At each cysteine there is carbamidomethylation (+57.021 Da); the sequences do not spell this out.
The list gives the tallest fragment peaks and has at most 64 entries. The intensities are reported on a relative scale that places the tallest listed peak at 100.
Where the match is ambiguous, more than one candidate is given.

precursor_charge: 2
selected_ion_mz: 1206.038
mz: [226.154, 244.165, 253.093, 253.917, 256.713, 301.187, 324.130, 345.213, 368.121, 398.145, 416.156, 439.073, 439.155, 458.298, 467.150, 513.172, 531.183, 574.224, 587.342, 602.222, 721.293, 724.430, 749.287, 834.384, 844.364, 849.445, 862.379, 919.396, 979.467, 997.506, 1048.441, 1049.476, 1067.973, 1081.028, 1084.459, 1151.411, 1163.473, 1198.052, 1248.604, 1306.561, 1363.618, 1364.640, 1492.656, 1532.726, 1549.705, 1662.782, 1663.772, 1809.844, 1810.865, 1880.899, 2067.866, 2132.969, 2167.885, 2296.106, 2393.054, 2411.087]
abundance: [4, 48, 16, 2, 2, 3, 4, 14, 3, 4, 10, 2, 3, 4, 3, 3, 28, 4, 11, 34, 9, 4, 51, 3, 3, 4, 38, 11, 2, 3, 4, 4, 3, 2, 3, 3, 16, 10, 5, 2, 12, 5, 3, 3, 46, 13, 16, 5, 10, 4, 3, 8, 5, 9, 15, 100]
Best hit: YDHDAFLGEDQAAEFDELTPK
Est. probability: 99%
PTMs: none | Chemical formula: C107H151N25O39 | Monoisotopic mass: 2410.0601 Da | Intensity explained: 70% | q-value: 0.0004 | Protein: Reticulocalbin-3 (NEMVEDRAFT_v1g138173, A7SYP9) | Position in protein: 2-22 | Protein's organism: Nematostella vectensis | Order not fixed by the main ion series: Y1-D2, Q11-E14, F15-D16, P20-K21
Ion assignments:
226.154 y2-H2O
244.165 y2
253.093 internal-DH
324.130 internal-HDA
345.213 y3
368.121 internal-DHD
398.145 b3-H2O
416.156 b3
439.155 internal-DHDA
458.298 y4
513.172 b4-H2O
531.183 b4
574.224 a5
587.342 y5
602.222 b5
721.293 a6
749.287 b6
834.384 a7
844.364 b7-H2O
849.445 y7
862.379 b7
919.396 b8
1048.441 b9
1084.459 b19²⁺
1163.473 b10
1248.604 y11
1363.618 y12
1492.656 y13
1549.705 y14
1662.782 y15
1663.772 y15 M+1
1809.844 y16
1880.899 y17
2132.969 y19
2167.885 b19

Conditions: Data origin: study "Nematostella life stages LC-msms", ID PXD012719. The sample was sourced from Nematostella vectensis. Proteins were proteolysed with trypsin. Measured on Q Exactive. Fragment peaks have been charge-reduced to 1+ wherever their charge could be determined.